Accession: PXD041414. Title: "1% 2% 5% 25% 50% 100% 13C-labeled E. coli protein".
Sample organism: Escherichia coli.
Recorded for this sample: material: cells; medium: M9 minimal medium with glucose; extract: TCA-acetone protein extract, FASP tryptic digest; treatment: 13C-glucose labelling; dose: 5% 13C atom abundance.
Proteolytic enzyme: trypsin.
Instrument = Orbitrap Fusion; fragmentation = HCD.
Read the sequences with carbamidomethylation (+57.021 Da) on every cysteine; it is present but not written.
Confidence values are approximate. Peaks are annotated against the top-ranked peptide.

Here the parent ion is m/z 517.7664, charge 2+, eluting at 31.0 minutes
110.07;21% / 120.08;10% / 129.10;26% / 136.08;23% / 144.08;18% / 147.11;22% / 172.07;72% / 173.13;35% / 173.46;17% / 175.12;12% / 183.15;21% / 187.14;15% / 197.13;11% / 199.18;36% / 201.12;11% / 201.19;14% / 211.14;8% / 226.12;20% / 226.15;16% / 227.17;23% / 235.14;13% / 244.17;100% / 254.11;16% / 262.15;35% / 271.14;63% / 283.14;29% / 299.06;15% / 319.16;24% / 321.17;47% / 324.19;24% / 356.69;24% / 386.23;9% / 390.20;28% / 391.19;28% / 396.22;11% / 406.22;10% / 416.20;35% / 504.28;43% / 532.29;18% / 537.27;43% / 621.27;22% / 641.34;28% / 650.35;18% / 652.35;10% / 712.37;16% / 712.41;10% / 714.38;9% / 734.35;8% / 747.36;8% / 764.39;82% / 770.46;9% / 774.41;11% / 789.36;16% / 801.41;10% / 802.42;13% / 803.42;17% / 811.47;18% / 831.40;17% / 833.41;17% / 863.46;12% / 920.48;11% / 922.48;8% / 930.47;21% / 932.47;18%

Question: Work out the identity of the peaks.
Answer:
- 120.08: immonium F
- 129.10: y1-H2O
- 144.08: a2
- 147.11: y1
- 172.07: b2
- 254.11: b3-NH3
- 271.14: b3
- 319.16: y3
- 390.20: y4
- 537.27: y5
- 650.35: y6
- 747.36: y7-NH3
- 764.39: y7
- 863.46: y8
- 920.48: y9

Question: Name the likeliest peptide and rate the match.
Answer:
1. NGVNLFAGDK - 0.99

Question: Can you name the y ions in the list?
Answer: y1, y3, y4, y5, y6, y7, y8 and y9.

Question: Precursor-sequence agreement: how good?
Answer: That is an error of -1.0 ppm, since the calculated m/z is 517.7669.

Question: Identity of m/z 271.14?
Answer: m/z 271.14 is identified as b3, representing the first 3 residues (NGV), charge 1+.